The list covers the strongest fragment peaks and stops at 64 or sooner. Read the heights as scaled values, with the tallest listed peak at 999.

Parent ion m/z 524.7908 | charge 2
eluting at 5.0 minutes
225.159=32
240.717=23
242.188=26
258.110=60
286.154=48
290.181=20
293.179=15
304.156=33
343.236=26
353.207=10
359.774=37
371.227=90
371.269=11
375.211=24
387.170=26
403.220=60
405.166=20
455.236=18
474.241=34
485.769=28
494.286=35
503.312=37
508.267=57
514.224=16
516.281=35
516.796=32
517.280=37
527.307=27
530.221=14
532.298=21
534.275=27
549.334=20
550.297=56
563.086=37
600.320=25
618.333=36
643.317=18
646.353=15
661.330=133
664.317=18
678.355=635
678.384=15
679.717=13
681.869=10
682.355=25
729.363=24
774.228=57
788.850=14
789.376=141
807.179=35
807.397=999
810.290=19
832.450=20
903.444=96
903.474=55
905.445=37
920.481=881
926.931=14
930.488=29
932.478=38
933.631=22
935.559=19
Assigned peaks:
b2-NH3: 225.159
b2: 242.188
int(EQ): 258.110
a3: 343.236
b3: 371.227
prec-NH3^2: 516.281
y4: 550.297
b5: 646.353
y5-NH3: 661.330
y5: 678.355
y6: 807.397
y7: 920.481
Candidates, best first:
1) KLEQFVER (99%)
Mods: none; Molecular formula: C47H77N13O14; Theoretical neutral mass: 1047.5713 Da; Mass error: -4.0 ppm; Backbone bonds with an ion: 5 of 7; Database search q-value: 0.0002; Protein: Adenylate kinase 9 (Ak9, G3UYQ4); Protein positions: 1844-1851; Species: Mus musculus; Precursor neutral mass: 1047.567 Da; Residues whose order the peaks leave open: V6-R8

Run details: The analysed material came from Mus musculus. Cleavage enzyme: trypsin. Note that the instrument was timsTOF Pro.